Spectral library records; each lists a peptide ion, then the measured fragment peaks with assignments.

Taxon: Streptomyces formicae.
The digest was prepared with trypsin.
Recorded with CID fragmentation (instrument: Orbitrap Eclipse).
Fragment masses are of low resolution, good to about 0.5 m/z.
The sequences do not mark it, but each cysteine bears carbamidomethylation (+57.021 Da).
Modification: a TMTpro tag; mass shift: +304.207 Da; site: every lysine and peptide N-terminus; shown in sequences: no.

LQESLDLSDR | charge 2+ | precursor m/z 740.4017
1. 990.53|100 = b6
2. 490.27|80 = y4
3. 1305.67|52 = b9
4. 1324.65|42
5. 1322.61|34
6. 1319.68|34
7. 1325.65|31
8. 713.78|27
9. 1323.58|27
10. 731.42|26 = prec-H2O 2+
11. 1062.55|25 = y9
12. 805.48|20 = y7
13. 675.34|16 = b3
14. 1318.66|16
15. 1320.66|15
16. 714.18|15
17. 1321.65|15
18. 722.47|13
19. 418.35|13 = b1
20. 701.17|12
21. 991.43|11 = b6 isotope
22. 653.23|11
23. 1103.55|10 = b7
24. 729.36|9
25. 1306.59|9 = b9 isotope
26. 934.51|9 = y8
27. 1250.66|9
28. 762.34|8 = b4
29. 546.29|8 = b2
30. 696.77|8
31. 729.87|8
32. 935.41|7
33. 642.30|7
34. 491.27|7 = y4 isotope
35. 681.71|7
36. 794.01|7
37. 705.69|6
38. 715.79|6
39. 699.28|6
40. 731.88|6
Assignment confidence: 99%

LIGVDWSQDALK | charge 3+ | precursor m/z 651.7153
1. 451.32|100 = y1
2. 752.12|65 = b11 2+
3. 695.35|46 = b10 2+
4. 616.29|22
5. 564.40|22 = y2
6. 695.83|19
7. 720.88|18
8. 418.26|16 = b1
9. 842.40|14
10. 594.43|11
11. 842.93|11
12. 616.64|11
13. 721.35|10
14. 687.18|9
15. 580.40|9
16. 636.99|8
17. 520.71|8
18. 988.62|7 = b6
19. 586.20|7
20. 633.37|7
21. 633.83|7 = y8 2+
22. 639.54|6
23. 452.14|6 = y1 isotope
24. 611.28|6
25. 663.39|6
26. 602.38|6 = b8 2+
27. 885.38|6
28. 601.35|6
29. 660.23|5
30. 659.85|5 = b9 2+
31. 620.93|5
32. 602.83|5
33. 814.38|5
34. 538.22|5
35. 635.50|5 = y3
36. 813.85|5
37. 494.80|5 = b6 2+
38. 598.07|4
39. 642.84|4
40. 485.15|4
Assignment confidence: 99%

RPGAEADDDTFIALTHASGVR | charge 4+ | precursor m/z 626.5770
1. 740.35|100 = b11 2+
2. 832.45|66 = b13 2+
3. 740.93|63
4. 666.82|53 = b10 2+
5. 727.38|50 = y7
6. 796.89|32 = b12 2+
7. 489.33|32 = y5
8. 832.99|31
9. 911.50|27 = y9
10. 418.24|26 = y4
11. 840.49|23 = y8
12. 696.37|21 = b17 3+
13. 531.50|20
14. 657.77|18 = b10-H2O 2+
15. 777.34|18
16. 616.28|16 = b9 2+
17. 591.76|15
18. 797.41|15
19. 609.34|13 = y6-NH3
20. 586.78|13
21. 555.31|13
22. 731.31|13 = b11-H2O 2+
23. 783.53|12
24. 728.38|12 = y7 isotope
25. 451.35|12
26. 889.06|12 = b14 2+
27. 364.26|12 = y7 2+
28. 667.38|12
29. 591.19|12
30. 725.22|12
31. 313.64|12 = y6 2+
32. 600.28|11
33. 739.94|11
34. 456.22|11 = y9 2+
35. 755.96|11
36. 695.93|10
37. 939.55|10 = b15 2+
38. 912.46|9 = y9 isotope
39. 605.50|9
40. 658.35|9
Assignment confidence: 99%